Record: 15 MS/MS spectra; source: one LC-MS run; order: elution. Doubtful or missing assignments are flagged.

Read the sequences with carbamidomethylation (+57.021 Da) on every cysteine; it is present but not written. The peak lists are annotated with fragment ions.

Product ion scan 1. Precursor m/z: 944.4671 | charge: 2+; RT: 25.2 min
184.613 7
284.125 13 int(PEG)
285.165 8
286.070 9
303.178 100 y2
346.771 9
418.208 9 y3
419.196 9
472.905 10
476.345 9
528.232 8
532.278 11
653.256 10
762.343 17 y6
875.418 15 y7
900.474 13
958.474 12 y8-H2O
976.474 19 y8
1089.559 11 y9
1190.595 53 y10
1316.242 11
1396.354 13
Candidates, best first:
#1 LPEGYHTLTLTQDDQR isolated at M+1, 90%
PTMs: none; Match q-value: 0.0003

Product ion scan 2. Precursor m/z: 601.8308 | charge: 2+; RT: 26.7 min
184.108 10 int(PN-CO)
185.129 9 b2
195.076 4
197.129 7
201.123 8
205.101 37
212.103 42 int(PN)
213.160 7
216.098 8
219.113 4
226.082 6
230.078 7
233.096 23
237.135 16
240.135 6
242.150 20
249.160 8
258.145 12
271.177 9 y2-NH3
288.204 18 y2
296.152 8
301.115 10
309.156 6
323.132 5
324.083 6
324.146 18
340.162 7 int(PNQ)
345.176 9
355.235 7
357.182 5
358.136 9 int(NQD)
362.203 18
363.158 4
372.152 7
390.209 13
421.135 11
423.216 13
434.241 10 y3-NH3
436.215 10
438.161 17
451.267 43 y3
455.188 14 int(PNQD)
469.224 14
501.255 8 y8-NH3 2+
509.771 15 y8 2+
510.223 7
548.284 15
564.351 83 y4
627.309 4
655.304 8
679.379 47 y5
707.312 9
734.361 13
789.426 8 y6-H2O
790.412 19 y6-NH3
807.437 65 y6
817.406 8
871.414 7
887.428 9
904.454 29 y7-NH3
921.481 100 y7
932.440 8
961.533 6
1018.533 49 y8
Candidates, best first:
#1 LAPNQDIYLR, 99%
PTMs: none; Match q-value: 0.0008; Cleavage: one end was not made by the enzyme

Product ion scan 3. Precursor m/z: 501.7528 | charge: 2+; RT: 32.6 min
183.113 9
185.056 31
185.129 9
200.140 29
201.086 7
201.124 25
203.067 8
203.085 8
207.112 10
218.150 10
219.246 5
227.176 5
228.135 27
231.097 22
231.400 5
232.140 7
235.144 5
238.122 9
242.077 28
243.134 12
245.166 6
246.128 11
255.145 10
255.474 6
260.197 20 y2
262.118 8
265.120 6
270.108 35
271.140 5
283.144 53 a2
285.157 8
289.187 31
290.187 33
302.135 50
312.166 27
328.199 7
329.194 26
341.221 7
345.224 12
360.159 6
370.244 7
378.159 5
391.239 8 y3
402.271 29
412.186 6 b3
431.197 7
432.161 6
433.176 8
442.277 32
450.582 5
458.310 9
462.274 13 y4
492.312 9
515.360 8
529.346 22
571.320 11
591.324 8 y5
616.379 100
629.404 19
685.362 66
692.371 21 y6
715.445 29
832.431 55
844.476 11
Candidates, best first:
#1 YFTEAMLK, 80%

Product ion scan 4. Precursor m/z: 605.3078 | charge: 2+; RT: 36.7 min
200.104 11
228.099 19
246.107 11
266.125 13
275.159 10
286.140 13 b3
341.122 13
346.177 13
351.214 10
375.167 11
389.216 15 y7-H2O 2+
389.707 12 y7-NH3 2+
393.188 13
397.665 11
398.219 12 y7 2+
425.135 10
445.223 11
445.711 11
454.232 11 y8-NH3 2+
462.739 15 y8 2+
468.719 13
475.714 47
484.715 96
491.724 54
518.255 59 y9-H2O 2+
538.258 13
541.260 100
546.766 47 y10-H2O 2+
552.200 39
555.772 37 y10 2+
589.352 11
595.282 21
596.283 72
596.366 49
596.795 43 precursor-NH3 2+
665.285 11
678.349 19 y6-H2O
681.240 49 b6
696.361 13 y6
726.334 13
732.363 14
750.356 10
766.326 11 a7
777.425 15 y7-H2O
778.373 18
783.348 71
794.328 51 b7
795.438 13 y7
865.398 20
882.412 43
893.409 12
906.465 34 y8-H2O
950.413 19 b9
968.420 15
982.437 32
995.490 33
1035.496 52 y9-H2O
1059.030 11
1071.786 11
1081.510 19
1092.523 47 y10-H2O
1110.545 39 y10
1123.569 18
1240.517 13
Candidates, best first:
#1 VGEEVEIVGIK with a calcium ion in place of two protons (+37.947 Da); the site is not settled, 90%

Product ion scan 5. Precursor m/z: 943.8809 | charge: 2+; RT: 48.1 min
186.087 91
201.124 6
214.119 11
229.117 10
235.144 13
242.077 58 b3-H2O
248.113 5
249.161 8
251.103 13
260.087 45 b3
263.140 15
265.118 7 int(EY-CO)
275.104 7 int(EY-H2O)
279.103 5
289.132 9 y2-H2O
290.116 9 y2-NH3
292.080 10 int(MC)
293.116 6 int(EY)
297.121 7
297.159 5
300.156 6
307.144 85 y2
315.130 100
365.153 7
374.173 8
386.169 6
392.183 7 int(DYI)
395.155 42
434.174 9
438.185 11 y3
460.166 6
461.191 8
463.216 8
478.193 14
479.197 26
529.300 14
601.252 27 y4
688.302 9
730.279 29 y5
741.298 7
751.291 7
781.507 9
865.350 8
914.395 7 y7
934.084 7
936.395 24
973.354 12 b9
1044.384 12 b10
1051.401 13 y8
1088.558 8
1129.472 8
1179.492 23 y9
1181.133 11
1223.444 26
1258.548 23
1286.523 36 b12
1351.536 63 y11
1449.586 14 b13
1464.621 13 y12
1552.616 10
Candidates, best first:
#1 GSDYIGDQDAIEYMCK plus a sodium ion in place of a proton (+21.982 Da), site not determined, 90%

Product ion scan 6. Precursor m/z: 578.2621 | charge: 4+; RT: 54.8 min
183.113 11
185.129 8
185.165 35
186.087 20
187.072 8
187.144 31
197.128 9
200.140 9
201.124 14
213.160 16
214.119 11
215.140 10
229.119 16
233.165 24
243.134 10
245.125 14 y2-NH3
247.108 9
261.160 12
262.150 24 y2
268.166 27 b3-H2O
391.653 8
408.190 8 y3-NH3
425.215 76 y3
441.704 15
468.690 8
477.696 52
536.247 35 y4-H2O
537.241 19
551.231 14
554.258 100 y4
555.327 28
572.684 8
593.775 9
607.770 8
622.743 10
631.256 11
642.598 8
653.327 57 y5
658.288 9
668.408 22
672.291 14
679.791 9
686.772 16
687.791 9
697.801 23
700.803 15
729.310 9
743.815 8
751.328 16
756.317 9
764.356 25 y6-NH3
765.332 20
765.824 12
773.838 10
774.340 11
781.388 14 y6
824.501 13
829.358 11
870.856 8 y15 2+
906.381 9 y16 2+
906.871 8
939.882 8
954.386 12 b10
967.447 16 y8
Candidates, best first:
#1 ATIVNAGSSDFLEGEQVEYSR with a calcium ion in place of two protons (+37.947 Da) (unlocalised), 40%

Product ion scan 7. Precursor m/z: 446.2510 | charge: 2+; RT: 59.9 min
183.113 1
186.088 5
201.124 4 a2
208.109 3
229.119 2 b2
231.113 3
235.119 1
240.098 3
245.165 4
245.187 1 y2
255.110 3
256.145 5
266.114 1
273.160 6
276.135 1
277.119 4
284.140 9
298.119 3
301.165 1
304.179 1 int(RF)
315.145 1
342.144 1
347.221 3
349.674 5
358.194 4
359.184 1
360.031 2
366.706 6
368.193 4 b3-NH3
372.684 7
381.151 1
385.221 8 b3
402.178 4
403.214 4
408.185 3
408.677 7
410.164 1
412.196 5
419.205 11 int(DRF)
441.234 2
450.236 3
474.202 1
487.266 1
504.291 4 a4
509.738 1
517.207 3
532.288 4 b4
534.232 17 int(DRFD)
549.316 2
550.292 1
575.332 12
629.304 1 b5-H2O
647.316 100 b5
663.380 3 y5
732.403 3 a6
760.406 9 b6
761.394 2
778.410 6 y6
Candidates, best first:
#1 LDRFDLL, 99%
PTMs: none; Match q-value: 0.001; Cleavage: one end was not made by the enzyme

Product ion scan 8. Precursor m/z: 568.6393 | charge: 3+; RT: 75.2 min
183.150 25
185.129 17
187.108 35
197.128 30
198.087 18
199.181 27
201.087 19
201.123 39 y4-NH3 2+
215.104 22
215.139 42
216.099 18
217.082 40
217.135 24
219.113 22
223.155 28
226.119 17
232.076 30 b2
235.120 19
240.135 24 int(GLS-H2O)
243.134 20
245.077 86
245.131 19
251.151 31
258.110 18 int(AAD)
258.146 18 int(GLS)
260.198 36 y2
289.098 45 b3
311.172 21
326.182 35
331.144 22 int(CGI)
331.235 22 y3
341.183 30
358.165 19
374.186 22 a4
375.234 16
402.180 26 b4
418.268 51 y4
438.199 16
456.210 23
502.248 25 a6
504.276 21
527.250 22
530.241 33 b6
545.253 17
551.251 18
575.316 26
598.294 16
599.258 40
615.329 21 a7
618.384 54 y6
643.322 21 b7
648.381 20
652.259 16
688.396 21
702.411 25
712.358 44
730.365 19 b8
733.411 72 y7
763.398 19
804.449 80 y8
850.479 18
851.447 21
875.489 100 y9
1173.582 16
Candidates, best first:
#1 ACGIAGLSVAADSLSAIK, 99%
PTMs: only the fixed ones; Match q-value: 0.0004; Cleavage: one end was not made by the enzyme

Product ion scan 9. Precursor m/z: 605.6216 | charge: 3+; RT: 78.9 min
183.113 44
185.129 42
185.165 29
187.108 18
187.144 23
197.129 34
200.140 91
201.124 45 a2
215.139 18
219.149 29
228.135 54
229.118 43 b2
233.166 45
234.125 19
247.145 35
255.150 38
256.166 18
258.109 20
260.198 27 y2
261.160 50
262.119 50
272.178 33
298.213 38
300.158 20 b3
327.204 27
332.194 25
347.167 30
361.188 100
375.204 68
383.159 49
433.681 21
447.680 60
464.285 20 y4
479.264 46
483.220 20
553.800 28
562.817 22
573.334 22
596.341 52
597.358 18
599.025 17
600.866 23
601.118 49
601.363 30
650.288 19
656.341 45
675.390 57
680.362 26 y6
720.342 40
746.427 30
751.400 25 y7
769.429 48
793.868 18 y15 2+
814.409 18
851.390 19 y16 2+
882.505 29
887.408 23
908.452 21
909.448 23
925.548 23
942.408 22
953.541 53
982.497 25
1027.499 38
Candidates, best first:
#1 LDAALQDEVAASEGFLK and a calcium ion in place of two protons (+37.947 Da), position not fixed by the fragments, 40%

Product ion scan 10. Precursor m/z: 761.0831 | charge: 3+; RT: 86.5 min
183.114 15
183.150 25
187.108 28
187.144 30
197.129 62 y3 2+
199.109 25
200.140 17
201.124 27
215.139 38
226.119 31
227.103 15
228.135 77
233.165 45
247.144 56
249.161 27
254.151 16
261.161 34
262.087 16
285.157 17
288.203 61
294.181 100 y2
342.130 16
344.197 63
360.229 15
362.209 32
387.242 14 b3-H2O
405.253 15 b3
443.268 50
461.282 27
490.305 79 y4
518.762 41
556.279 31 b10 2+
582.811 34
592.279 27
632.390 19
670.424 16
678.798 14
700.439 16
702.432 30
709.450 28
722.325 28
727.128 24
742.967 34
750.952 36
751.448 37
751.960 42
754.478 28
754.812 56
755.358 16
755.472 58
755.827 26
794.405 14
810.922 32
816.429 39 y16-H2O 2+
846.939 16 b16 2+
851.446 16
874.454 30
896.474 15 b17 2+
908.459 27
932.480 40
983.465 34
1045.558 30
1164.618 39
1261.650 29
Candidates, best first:
#1 KYINIGVAVDTPNGLVVPVFK and a calcium ion in place of two protons (+37.947 Da), position not fixed by the fragments, 35%

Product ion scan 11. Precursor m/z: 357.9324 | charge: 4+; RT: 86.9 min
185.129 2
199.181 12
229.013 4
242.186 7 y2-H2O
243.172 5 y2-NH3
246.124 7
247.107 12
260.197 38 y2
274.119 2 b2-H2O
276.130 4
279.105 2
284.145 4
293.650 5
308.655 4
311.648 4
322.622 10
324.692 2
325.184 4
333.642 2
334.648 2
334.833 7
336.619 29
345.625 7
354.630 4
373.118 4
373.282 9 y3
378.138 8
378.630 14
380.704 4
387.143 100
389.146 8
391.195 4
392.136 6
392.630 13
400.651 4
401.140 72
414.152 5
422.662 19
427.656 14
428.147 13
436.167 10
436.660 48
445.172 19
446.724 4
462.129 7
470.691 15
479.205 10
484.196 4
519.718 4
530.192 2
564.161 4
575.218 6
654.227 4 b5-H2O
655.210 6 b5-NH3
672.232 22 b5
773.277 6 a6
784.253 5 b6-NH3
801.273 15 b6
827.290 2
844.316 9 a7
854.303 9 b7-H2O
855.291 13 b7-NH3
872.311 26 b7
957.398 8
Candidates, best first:
#1 QYDINEAIALLK with a calcium ion in place of two protons (+37.947 Da); the site is not settled, 40%

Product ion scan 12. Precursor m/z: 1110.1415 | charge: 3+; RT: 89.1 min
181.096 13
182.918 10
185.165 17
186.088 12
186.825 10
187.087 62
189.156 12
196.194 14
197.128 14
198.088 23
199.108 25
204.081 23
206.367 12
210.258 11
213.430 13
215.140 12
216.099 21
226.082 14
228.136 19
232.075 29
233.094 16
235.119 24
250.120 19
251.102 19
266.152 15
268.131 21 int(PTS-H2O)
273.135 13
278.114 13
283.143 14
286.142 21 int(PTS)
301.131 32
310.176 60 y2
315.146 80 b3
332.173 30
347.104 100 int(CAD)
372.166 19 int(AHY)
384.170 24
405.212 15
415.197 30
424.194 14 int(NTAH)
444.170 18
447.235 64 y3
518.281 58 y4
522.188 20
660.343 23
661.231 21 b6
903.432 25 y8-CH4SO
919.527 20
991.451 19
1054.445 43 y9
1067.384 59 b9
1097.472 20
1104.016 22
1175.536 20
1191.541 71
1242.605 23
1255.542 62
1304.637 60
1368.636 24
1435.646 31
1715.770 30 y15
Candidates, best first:
#1 AGWCADYNEPTSFLNTMLSDSSM(+15.99)NTAHYK isolated at M+1, 75%
#2 AGWCADYNEPTSFLNTM(+15.99)LSDSSMNTAHYK isolated at M+1, 10%
The fragments leave the site open.

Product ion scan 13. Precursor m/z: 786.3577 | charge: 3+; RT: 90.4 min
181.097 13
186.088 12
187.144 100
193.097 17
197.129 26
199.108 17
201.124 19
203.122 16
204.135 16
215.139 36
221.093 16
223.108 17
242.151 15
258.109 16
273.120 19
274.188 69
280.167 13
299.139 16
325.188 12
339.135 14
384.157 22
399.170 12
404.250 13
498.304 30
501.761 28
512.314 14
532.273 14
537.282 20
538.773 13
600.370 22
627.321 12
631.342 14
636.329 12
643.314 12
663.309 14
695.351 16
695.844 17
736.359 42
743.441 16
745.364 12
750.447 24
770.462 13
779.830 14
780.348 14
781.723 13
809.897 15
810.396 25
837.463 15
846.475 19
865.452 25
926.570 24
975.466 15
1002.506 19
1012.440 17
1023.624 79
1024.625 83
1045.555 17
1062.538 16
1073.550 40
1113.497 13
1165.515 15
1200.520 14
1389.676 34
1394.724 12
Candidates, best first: unassigned

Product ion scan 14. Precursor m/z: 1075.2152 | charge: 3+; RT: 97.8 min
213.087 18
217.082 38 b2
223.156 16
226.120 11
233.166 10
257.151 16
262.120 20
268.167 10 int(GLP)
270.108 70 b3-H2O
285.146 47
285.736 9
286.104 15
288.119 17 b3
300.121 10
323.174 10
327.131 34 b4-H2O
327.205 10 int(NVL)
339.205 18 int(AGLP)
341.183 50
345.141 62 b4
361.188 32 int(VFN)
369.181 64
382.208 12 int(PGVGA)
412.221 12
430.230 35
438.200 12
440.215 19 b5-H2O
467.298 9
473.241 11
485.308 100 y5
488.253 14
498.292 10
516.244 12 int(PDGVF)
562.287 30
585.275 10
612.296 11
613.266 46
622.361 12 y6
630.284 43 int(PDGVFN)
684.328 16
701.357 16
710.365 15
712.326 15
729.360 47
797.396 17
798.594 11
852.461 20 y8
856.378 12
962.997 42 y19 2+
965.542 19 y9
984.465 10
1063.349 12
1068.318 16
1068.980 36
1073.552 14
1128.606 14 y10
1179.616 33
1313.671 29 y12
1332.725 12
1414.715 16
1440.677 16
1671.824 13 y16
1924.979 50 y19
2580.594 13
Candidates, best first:
#1 SEAGLPDGVFNVLPGVGAETGQYLTEHPGIAK, 90%
PTMs: none; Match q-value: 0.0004; Cleavage: one end was not made by the enzyme

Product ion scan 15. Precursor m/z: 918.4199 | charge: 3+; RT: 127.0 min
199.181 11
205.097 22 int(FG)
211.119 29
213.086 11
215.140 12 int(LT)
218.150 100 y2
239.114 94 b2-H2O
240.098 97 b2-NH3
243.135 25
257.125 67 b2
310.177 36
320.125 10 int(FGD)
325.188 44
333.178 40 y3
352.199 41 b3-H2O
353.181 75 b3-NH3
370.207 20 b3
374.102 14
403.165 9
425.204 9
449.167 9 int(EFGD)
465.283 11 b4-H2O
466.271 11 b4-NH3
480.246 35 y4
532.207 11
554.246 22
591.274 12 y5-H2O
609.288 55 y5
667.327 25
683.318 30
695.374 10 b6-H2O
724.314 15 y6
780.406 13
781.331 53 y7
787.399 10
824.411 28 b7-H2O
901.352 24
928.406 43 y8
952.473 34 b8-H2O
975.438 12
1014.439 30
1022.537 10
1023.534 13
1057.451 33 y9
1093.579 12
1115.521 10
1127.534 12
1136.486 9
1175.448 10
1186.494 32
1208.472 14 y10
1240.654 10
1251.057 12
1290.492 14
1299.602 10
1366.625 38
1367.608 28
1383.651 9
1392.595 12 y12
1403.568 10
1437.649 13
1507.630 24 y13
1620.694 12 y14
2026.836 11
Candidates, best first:
#1 QQILTEEQYLDALEEFGDEFDAK + a sodium ion in place of a proton (+21.982 Da) (site open), 90%

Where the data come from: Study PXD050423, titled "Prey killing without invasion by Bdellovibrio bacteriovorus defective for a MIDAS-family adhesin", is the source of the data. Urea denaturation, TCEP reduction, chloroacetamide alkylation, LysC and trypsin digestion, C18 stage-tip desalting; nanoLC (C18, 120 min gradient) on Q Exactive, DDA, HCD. Experimental condition: organism: Escherichia coli prey with Bdellovibrio bacteriovorus predator; strain: B. bacteriovorus HD100 Δbd0875 on E. coli S17-1; material: empty bdelloplasts enriched by Percoll gradient; genotype: predator deletion of bd0875 (MIDAS adhesin). Protease used: trypsin. Acquired on Q Exactive with HCD.